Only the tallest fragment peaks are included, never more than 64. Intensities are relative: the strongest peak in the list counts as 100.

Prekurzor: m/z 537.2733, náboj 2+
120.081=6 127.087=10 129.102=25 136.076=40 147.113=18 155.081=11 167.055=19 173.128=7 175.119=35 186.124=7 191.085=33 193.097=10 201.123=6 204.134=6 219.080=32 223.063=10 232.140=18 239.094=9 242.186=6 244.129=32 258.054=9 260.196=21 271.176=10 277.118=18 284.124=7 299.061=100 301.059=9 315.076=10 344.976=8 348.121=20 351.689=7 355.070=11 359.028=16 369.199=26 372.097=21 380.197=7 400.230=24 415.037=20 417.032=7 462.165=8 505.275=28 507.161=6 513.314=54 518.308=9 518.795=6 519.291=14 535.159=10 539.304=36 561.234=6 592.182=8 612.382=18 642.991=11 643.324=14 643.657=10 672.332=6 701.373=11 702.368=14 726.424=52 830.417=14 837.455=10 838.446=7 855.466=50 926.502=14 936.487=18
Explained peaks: 244.129 -> y2 +PQ; 400.230 -> y3 +R; 513.314 -> y4 +L; 612.382 -> y5 +V; 726.424 -> y6 +N; 855.466 -> y7 +E; 926.502 -> y8 +A; 219.080 -> b2 +M(+15.99)A; 348.121 -> b3 +E; 462.165 -> b4 +N; 561.234 -> b5 +V; 830.417 -> b7 +LR; 837.455 -> y7-H2O; 838.446 -> y7-NH3; 155.081 -> b2-CH4SO; 284.124 -> b3-CH4SO; 191.085 -> a2; 505.275 -> precursor-CH4SO++
First choice: M(+15.99)AENVLRPQ
Chance of being right: 0.99
PTMs: oxidation on M1 | Molecular formula: C44H76N14O15S | Calculated mass: 1072.5335 Da | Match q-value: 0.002 | Source protein: Secreted protein RBT4 (RBT4, Q5AB48) | Location: 350-358 | Peptide ends: one end was not made by the enzyme | Order taken from the database: P8-Q9

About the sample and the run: The sample material stems from Candida albicans. The digestion used trypsin. Mass spectrometer used: Q Exactive HF.